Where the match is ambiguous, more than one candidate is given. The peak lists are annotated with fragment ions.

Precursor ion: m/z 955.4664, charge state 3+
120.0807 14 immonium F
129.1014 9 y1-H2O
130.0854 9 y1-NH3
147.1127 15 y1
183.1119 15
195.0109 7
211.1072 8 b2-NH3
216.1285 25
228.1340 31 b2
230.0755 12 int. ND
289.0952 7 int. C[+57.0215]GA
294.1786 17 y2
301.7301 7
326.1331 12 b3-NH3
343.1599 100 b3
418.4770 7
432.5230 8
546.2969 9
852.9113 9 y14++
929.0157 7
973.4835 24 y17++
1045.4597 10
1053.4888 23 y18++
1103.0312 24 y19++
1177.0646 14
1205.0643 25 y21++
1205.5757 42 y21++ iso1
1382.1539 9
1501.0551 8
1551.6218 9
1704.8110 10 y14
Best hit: LNDLGFVC[+57.0215]GAIHSDLTQTEREDVFK [90%]
Elemental formula: C124H194N34O42S
Calculated monoisotopic mass: 2863.3811 Da
Precursor mass error: -1.3 ppm
Share of listed intensity explained: 74%
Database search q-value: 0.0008
From protein: Uncharacterized protein (H312_02877, A0A059EXT2)
Position in protein: 286-310
Organism: Anncaliia algerae
Neutral mass: 2863.377 Da
Stretches of unproven order: L1-N2, G5-F6, G9-I11, H12-V23

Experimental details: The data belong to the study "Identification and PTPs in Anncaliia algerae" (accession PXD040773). Taxon: Anncaliia algerae. The study sought new polar tube proteins of the microsporidian Anncaliia algerae. Polar tubes were purified from germinated spores, and their proteins were extracted in three ways (total extract, SDS extract, and sequential SDS then DTT extract) and identified by LC-MS/MS. The sample: material: purified polar tubes from germinated spores; extract: total extract: 2.5% SDS with 100 mM DTT. Digestion: trypsin. Mass spectrometer: Q Exactive HF. Fragmentation method: HCD.